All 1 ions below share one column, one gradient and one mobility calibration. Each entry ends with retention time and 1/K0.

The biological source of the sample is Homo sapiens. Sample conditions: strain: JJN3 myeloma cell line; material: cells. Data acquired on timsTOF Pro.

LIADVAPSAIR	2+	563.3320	65.5	0.850